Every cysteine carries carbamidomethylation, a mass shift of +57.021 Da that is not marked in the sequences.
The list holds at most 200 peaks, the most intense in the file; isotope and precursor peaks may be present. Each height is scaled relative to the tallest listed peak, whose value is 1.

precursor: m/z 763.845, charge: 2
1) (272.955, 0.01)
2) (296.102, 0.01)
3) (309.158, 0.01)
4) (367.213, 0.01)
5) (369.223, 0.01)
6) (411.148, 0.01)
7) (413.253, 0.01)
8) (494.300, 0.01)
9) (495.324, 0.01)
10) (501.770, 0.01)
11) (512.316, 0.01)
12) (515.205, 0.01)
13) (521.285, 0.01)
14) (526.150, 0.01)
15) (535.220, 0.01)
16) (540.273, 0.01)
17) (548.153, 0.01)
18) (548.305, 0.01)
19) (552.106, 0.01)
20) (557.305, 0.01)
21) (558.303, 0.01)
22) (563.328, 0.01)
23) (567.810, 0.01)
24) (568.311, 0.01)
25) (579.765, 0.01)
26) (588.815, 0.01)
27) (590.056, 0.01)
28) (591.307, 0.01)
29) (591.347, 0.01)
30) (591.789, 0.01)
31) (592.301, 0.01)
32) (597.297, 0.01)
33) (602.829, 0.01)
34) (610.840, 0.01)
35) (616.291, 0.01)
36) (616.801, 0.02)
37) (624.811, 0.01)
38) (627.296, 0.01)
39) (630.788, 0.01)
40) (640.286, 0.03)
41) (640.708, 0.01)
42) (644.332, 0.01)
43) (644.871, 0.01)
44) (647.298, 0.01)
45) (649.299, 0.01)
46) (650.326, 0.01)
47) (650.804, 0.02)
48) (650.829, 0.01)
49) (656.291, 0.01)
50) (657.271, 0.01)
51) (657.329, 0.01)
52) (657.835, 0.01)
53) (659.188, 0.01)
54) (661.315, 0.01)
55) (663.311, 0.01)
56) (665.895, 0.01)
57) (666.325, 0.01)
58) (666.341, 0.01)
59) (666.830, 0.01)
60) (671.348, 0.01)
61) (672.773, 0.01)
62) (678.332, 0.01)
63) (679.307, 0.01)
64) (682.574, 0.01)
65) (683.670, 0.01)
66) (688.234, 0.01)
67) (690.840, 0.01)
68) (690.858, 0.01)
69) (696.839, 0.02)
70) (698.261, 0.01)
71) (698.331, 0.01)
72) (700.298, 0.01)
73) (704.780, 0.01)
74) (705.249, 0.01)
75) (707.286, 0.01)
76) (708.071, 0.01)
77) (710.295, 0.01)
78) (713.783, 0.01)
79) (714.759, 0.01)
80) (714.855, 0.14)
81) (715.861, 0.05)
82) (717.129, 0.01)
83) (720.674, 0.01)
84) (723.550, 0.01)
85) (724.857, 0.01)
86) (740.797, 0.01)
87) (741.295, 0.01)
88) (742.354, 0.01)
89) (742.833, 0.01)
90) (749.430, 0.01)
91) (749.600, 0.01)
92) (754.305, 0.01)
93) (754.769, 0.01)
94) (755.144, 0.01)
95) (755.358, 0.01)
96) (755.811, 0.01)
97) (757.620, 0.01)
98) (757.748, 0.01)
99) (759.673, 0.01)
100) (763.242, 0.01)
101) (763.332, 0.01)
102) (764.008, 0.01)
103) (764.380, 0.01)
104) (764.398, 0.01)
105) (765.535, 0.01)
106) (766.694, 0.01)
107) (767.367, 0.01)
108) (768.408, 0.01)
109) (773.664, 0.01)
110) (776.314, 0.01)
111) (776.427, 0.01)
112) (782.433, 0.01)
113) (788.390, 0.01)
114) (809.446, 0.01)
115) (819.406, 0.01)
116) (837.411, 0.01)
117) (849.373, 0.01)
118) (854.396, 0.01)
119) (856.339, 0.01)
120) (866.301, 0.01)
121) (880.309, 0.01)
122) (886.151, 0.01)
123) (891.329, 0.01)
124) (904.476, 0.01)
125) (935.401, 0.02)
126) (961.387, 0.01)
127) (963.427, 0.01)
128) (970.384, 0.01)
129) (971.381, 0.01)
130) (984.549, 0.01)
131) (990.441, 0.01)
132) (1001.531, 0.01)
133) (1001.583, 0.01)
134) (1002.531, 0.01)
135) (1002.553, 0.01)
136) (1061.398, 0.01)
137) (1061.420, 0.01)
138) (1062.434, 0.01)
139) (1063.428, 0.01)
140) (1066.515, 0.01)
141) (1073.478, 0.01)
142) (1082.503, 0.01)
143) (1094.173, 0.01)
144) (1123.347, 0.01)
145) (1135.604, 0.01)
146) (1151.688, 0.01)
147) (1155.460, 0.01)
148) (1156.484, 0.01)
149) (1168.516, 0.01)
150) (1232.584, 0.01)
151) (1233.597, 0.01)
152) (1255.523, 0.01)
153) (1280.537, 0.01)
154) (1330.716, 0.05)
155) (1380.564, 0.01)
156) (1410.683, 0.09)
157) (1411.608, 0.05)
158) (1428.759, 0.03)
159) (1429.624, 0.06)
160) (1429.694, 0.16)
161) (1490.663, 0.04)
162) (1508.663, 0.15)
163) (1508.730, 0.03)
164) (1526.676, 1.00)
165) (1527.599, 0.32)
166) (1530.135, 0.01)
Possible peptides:
- KS[Phospho]PAKSPNPST[Phospho]PR (0.30)
- KS[Phospho]PAKS[Phospho]PNPSTPR (0.15)
- KS[Phospho]PAKSPNPS[Phospho]TPR (0.10)
Neutral mass: 1525.675 Da
Peaks accounted for for the first candidate:
y8	935.401
y11++	616.291
b2	296.102
b6	679.307
b11	1255.523
y8-H3PO4	837.411
y12-H2O	1380.564
y12-H3PO4++	650.804
b5-H3PO4	494.300
b6-H2O	661.315
p-H3PO4++	714.855
p	1526.676

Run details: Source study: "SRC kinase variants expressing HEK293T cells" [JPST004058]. In terms of species, the sample is from Homo sapiens. HEK293T cells expressing GFP-fused SRC kinase domain variants were compared with GFP-only control cells. Phosphopeptides were enriched and analysed by phosphoproteomics to study the effects of the variants. The sample: strain: HEK293T; material: cell lysate; extract: TiO2 phosphopeptide enrichment; genotype: GFP only (control). The digestion used trypsin.